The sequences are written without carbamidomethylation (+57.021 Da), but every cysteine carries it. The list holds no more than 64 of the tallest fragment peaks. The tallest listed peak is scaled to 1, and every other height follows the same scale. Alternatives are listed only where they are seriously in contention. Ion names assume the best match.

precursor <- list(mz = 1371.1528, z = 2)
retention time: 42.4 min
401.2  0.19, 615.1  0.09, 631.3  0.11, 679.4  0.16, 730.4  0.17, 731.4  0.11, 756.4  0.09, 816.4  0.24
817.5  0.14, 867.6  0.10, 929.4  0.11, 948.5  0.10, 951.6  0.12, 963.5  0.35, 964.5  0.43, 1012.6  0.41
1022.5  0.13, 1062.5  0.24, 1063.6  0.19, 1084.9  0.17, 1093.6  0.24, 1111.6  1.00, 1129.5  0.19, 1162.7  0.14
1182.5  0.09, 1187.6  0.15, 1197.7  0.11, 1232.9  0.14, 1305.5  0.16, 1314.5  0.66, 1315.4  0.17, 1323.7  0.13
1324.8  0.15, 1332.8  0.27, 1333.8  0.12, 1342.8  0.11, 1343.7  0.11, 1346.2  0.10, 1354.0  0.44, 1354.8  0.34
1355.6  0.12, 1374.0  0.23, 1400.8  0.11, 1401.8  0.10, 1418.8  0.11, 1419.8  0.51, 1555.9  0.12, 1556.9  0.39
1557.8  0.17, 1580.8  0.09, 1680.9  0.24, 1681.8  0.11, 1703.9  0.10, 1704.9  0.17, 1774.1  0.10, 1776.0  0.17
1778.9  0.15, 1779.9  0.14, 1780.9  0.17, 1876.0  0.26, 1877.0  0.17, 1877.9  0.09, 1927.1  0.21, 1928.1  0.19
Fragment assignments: 401.2 is y(3), 679.4 is y(5), 816.4 is y(6), 963.5 is y(7), 1062.5 is y(8), 1418.8 is y(12), 1555.9 is y(13), 631.3 is b(6), 730.4 is b(7), 1323.7 is b(12), 1580.8 is b(15), 1778.9 is b(17), 817.5 is y(6) isotope, 1063.6 is y(8) isotope, 1779.9 is b(17) isotope
Proposed sequence: DYTGHGVHTAFHSGLVVFHYDEPR
Confidence: 0.99
Chemical formula: C125H173N35O36; Calculated monoisotopic mass: 2740.2782 Da; Bond coverage: 10 of 23; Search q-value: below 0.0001; Taxon: Cutibacterium granulosum; Order not fixed by the main ion series: D1-G6, H8-F11, S13-L15, Y20-D21, E22-R24

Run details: The sample was prepared from Cutibacterium granulosum DSM 20700. For digestion, trypsin was used. Data were collected with CID fragmentation on Orbitrap Fusion Lumos. Fragment masses are of low resolution, good to about 0.5 m/z.